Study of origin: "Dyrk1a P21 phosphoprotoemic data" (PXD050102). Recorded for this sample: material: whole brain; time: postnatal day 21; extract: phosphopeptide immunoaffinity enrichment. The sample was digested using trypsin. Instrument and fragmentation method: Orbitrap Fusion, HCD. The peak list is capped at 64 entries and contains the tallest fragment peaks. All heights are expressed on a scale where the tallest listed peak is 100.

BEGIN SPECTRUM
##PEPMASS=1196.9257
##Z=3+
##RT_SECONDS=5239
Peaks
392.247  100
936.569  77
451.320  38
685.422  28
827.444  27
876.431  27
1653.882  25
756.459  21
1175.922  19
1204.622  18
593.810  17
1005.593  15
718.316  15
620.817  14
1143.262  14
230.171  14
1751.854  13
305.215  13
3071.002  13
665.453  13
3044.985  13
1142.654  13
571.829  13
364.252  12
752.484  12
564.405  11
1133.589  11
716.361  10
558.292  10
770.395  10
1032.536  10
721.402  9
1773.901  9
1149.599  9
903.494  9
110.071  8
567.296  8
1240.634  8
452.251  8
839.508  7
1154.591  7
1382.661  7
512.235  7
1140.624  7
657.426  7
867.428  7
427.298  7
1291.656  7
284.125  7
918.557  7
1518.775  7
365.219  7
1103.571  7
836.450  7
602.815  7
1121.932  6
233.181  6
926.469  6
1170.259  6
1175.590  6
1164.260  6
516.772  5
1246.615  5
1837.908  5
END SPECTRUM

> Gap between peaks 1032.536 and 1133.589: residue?
The step is 101.053; threonine (T) has residue mass 101.048 and matches it.

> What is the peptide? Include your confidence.
(+304.21)-SPPVAM(+15.99)ETASTGM(+15.99)AAVPDALDHS(+79.97)PSSTLK(+304.21)
Certainty: confident, 99%

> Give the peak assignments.
110.07 Imm-H, 284.13 internal PDA, 305.22 tag ion, 364.25 a1, 365.22 internal PPVA, 392.25 b1, 451.32 y1, 512.24 internal PDALD, 564.41 y2, 571.83 y8-H3PO4^2, 620.82 y8^2, 657.43 a4, 665.45 y3, 685.42 b4, 721.40 y11-H3PO4^2, 752.48 y4, 756.46 b5, 770.40 y11^2, 827.44 y13-H3PO4^2, 867.43 y13-H2O^2, 876.43 y13^2, 903.49 b6, 918.56 y6-H2O, 936.57 y6, 1005.59 y7-H3PO4, 1032.54 b7, 1103.57 y7, 1133.59 b8, 1140.62 b9-CH4SO, 1142.65 y8-H3PO4, 1164.26 precursor-H3PO4^3, 1175.59 precursor-CH4SO^3, 1175.92 precursor-CH4SO^3 iso1, 1204.62 b9, 1240.63 y8, 1291.66 b10, 1653.88 y13-H3PO4, 1751.85 y13, 1773.90 b16-CH4SO, 1837.91 b16

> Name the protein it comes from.
Reticulon-1 (Rtn1, Q8K0T0), residues 70 to 98.

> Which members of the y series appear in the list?
y1, y2, y3, y4, y6, y7, y8, y11 and y13.

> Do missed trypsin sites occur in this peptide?
None.